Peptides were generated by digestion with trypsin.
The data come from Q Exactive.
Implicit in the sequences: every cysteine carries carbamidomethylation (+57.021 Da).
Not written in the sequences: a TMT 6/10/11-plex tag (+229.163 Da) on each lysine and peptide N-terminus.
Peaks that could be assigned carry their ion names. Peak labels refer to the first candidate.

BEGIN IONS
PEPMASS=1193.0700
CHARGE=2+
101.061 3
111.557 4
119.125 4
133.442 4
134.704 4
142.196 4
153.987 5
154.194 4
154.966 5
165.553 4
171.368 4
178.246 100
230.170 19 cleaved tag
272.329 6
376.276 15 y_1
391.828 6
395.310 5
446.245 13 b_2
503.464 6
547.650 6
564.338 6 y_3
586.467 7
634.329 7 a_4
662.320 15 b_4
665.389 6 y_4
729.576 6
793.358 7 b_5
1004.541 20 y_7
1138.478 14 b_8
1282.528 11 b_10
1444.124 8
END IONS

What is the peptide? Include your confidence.
SESEMETDSGVPQNTGMK - 99%